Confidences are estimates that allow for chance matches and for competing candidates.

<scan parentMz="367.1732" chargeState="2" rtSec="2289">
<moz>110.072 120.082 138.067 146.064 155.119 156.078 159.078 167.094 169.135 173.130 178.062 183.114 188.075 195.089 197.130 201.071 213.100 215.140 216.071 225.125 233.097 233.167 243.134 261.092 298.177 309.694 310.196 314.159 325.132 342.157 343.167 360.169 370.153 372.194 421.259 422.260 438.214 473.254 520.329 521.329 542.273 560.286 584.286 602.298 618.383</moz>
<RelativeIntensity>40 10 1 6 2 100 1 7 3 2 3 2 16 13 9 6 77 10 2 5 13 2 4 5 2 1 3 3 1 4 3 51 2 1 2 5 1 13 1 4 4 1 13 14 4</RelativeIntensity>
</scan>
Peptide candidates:
- [Acetyl]-MSIFGH, 99%
Mods: acetylation on the N-terminus
Elemental formula: C33H48N8O9S
Mass error: +7.3 ppm
Precursor neutral mass: 732.332 Da
Residues whose order the peaks leave open: none
What each peak is:
imm. H	110.072
imm. F	120.082
y1-18	138.067
a1	146.064
y1	156.078
y2-18	195.089
y2	213.100
a2	233.097
b2	261.092
y3-18	342.157
y3	360.169
y4	473.254
y5-18	542.273
y5	560.286

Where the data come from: The sample was sourced from Homo sapiens. Which fragmentation method? HCD.